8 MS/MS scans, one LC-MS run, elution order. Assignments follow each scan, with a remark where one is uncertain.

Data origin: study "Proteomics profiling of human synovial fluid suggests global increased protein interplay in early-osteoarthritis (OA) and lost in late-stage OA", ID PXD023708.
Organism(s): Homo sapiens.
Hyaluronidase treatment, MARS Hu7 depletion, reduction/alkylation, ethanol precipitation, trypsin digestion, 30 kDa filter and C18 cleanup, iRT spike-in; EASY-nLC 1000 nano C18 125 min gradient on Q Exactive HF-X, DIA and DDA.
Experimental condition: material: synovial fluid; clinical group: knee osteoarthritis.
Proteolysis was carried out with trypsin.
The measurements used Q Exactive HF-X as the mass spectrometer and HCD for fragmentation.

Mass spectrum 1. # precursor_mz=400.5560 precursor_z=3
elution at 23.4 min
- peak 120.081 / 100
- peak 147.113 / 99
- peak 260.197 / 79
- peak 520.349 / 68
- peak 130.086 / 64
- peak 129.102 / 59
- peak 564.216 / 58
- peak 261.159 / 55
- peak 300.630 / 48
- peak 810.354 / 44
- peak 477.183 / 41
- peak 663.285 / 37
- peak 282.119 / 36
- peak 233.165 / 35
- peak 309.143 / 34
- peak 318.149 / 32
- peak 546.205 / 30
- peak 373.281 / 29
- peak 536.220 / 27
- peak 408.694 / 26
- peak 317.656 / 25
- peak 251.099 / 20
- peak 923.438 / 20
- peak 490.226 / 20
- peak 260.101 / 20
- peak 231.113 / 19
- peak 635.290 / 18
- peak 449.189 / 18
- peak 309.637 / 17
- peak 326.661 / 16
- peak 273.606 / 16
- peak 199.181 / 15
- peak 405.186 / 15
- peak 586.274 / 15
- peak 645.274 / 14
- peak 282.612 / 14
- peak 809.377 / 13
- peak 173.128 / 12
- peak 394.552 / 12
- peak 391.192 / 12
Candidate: QGH(+57.02)NSVFLIK (very low)
Observed mass: 1198.646 Da
Peak assignments: y1 = 147.113; y2 = 260.197; y3 = 373.281; y4 = 520.349; y1-H2O = 129.102; y1-NH3 = 130.086; b4-NH3 = 477.183; b5-NH3 = 564.216; b5-H2O++ = 282.119; b5-NH3++ = 282.612; b6-NH3 = 663.285; b7-H2O = 809.377; b7-NH3 = 810.354; b7-H2O++ = 405.186; b8-NH3 = 923.438; prec-H2O+++ = 394.552; int(FL-CO) = 233.165; int(FL) = 261.159; F immonium = 120.081

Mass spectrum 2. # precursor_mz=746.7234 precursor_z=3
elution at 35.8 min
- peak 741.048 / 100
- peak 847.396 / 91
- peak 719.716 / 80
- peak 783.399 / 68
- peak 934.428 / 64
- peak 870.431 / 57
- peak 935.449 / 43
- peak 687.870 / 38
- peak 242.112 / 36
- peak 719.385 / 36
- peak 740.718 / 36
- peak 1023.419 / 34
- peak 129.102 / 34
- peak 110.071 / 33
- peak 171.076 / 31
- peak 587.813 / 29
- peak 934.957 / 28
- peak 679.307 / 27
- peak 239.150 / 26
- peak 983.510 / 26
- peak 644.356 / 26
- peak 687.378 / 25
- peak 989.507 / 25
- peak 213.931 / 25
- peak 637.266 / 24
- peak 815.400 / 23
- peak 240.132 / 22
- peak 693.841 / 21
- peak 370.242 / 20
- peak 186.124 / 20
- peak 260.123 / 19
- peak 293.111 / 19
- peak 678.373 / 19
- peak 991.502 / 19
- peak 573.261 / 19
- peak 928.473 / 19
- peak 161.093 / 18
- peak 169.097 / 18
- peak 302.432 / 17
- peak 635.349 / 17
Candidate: QKLHELQEK(+57.02)LSPLGEEM(+15.99)R (very low) / QKLH(+57.02)ELQEKLSPLGEEM(+15.99)R (very low)
The fragments leave the site open.
Observed mass: 2237.148 Da
Peak assignments (top candidate): y5 = 637.266; y7 = 847.396; y8 = 934.428; y15++ = 934.957; y16++ = 991.502; b3 = 370.242; y5-CH4SO = 573.261; y7-CH4SO = 783.399; y8-CH4SO = 870.431; y9-CH4SO = 983.510; b2-H2O = 239.150; b2-NH3 = 240.132; b8-NH3 = 989.507; b9-NH3++ = 587.813; b10-NH3++ = 644.356; b11-H2O++ = 687.378; b11-NH3++ = 687.870; prec-H2O+++ = 740.718; prec-NH3+++ = 741.048; H immonium = 110.071

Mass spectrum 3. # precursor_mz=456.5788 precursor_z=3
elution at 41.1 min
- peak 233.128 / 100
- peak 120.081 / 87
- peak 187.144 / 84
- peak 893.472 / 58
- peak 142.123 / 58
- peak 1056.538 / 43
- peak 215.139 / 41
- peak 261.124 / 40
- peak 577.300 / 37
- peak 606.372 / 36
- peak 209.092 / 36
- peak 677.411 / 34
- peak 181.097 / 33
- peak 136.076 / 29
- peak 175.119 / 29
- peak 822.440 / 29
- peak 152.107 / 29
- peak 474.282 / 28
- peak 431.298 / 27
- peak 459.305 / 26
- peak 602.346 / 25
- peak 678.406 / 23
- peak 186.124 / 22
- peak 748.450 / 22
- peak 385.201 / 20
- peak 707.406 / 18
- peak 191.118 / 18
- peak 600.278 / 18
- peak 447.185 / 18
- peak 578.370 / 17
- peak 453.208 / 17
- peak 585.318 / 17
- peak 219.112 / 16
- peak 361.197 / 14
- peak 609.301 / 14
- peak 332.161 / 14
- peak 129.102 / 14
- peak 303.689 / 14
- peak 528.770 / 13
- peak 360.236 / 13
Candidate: LTPYADEFK(+57.02)VK (low) / LTPYADEFKVK(+57.02) (very low)
The fragments leave the site open.
Observed mass: 1366.715 Da
Peak assignments (top candidate): y3 = 431.298; y4 = 578.370; y5 = 707.406; y6 = 822.440; y7 = 893.472; y8 = 1056.538; y8++ = 528.770; y9++ = 577.300; y9+++ = 385.201; b2 = 215.139; y1-H2O = 129.102; a2 = 187.144; int(PYA) = 332.161; int(PYAD) = 447.185; F immonium = 120.081; Y immonium = 136.076

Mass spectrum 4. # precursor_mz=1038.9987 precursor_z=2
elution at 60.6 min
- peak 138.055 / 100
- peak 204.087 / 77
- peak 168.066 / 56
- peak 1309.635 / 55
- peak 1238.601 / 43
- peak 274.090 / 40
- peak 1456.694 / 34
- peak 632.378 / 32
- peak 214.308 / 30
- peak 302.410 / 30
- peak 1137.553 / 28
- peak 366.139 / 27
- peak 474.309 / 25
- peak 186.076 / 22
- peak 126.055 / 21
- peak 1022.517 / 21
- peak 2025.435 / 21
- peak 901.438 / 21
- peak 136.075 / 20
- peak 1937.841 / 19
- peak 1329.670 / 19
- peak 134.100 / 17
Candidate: LYGSEAFATDFQDSAAAK(+57.02)K (very low)
Observed mass: 2075.983 Da
Peak assignments: y4 = 474.309; y6 = 632.378; y9 = 1022.517; y10 = 1137.553; y11 = 1238.601; y12 = 1309.635; y13 = 1456.694; Y immonium = 136.075

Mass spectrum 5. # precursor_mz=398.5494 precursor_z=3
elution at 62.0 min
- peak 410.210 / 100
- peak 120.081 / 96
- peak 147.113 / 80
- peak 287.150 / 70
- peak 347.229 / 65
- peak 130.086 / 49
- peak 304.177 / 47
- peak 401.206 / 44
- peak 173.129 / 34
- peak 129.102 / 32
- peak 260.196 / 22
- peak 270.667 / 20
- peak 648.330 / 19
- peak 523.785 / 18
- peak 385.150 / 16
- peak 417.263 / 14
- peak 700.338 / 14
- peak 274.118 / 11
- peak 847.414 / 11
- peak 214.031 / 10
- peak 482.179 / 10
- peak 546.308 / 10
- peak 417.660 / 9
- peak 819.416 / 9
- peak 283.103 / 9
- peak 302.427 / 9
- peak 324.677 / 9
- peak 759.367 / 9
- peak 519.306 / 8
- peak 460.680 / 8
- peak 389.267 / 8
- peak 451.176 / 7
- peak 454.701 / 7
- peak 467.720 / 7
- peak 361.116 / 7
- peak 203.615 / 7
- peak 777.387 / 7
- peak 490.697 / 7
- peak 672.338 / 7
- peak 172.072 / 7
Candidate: FRIED(-18.01)GFSLK (fairly high)
Calculated monoisotopic mass: 1192.6241 Da | Matched intensity: 64% | Bonds covered: 8 of 9 | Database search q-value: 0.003 | Observed mass: 1192.626 Da
Peak assignments: y1 = 147.113; y2 = 260.196; y3 = 347.229; y6 = 648.330; y6++ = 324.677; y7 = 777.387; y9++ = 523.785; b2 = 304.177; b3 = 417.263; b4 = 546.308; b6 = 700.338; b7 = 847.414; b8++ = 467.720; y1-H2O = 129.102; y1-NH3 = 130.086; y7-H2O = 759.367; b2-NH3 = 287.150; a3 = 389.267; a7 = 819.416; F immonium = 120.081

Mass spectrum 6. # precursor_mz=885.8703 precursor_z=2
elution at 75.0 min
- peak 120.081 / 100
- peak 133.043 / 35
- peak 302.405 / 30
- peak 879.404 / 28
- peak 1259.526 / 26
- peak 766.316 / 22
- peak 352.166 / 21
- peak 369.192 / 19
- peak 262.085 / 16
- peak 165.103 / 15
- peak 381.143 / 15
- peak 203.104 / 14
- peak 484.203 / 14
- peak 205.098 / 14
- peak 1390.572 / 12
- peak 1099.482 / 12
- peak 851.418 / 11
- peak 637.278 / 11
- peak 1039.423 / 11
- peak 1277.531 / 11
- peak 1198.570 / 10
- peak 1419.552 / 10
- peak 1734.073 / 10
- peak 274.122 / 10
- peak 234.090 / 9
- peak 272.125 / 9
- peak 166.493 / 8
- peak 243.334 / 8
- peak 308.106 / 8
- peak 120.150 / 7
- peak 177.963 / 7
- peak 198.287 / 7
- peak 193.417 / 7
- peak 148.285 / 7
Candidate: FGFC(+57.02)PMAAHEEIC(+57.02)TT (medium)
Observed mass: 1769.726 Da
Peak assignments: y3 = 381.143; y11 = 1259.526; y12 = 1419.552; b2 = 205.098; b3 = 352.166; b11 = 1277.531; b12 = 1390.572; y2-H2O = 203.104; int(C(+57.02)T-CO) = 234.090; int(C(+57.02)T) = 262.085; int(IC(+57.02)) = 274.122; int(FC(+57.02)) = 308.106; int(PMAAHE) = 637.278; F immonium = 120.081; C(cam) immonium = 133.043

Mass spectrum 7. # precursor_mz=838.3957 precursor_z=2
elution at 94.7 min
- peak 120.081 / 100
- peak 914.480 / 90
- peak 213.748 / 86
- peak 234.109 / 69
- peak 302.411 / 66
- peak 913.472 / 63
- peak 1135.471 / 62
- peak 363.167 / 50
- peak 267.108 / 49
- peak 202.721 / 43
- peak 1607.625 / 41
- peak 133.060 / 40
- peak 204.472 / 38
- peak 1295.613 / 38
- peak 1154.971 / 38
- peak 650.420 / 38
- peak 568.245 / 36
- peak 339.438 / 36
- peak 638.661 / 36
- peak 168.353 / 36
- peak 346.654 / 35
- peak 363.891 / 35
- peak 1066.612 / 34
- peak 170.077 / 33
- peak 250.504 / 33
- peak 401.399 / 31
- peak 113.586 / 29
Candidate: HELTDEELQSLFTN (medium)
Observed mass: 1674.777 Da
Peak assignments: y1 = 133.060; y2 = 234.109; b2 = 267.108; b11 = 1295.613; y3-H2O = 363.167; F immonium = 120.081

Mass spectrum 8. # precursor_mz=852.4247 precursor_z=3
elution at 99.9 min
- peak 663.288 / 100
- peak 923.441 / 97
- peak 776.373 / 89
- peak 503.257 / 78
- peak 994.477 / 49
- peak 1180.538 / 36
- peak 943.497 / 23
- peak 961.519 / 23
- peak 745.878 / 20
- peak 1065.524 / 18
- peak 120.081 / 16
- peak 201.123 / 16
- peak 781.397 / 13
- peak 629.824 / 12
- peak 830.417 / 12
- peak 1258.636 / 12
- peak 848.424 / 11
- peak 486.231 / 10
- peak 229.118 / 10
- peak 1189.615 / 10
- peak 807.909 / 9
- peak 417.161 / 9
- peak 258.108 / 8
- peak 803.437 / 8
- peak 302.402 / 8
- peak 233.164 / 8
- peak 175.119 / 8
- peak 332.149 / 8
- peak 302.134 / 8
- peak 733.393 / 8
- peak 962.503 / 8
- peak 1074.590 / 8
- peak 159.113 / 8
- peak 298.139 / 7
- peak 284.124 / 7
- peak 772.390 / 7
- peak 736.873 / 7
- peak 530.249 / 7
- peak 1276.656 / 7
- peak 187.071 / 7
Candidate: EVGTPH(+57.02)GIILDSVDAAFIC(+57.02)PGSSR (medium)
Observed mass: 2554.252 Da
Peak assignments: y1 = 175.119; y5 = 503.257; y6 = 663.288; y6++ = 332.149; y7 = 776.373; y8 = 923.441; y9 = 994.477; y10 = 1065.524; y11 = 1180.538; b2 = 229.118; b8 = 848.424; b9 = 961.519; b10 = 1074.590; b11 = 1189.615; b12 = 1276.656; b14++ = 745.878; b15++ = 781.397; y5-NH3 = 486.231; b8-H2O = 830.417; b9-H2O = 943.497; b12-H2O = 1258.636; b12-H2O++ = 629.824; b14-H2O++ = 736.873; b15-H2O++ = 772.390; b16-H2O++ = 807.909; a2 = 201.123; int(DA) = 187.071; int(DAA) = 258.108; int(DSV-H2O) = 284.124; int(DSV) = 302.134; int(DSVD) = 417.161; F immonium = 120.081